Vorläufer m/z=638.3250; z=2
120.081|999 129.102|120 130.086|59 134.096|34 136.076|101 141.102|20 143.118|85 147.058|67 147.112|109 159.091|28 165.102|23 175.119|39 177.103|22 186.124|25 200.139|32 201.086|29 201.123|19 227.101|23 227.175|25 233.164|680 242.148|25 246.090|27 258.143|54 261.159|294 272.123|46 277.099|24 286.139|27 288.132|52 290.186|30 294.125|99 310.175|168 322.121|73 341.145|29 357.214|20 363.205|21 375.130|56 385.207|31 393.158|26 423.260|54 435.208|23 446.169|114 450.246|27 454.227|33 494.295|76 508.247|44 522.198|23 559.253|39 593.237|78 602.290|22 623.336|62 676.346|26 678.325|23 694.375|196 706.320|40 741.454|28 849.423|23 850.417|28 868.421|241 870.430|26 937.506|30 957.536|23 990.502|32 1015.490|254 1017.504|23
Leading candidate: FLFC(pam)AEAIYK
P(correct): 90%
Formula: C62H90N12O15S; Calculated mass: 1274.6369 Da; Precursor error: -1.2 ppm; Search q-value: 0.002; Source protein: Ribulose bisphosphate carboxylase large chain (rbcL, O03042); Protein positions: 218-227; Species: Arabidopsis thaliana; Precursor neutral mass: 1274.635 Da; Stretches of unproven order: F1-L2
Explained peaks:
147.11  y1
310.18  y2
423.26  y3
494.30  y4
623.34  y5
694.38  y6
868.42  y7
1015.49  y8
508.25  y8++
261.16  b2
129.10  y1-H2O
130.09  y1-NH3
850.42  y7-H2O
233.16  a2
201.09  internal-AE
246.09  internal-C(pam)A
272.12  internal-AEA
294.13  internal-FC(pam)-CO
322.12  internal-FC(pam)
375.13  internal-C(pam)AE
385.21  internal-AEAI
393.16  internal-FC(pam)A
435.21  internal-LFC(pam)
446.17  internal-C(pam)AEA
522.20  internal-FC(pam)AE
120.08  immonium F
136.08  immonium Y

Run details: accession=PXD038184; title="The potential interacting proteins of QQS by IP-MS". The sample derives from Arabidopsis thaliana. Experimental condition: material: anthers; time: flower stage 12-15; extract: immunoprecipitate. The protease used was trypsin. The peptide ions were fragmented by HCD; the mass spectrometer was LTQ.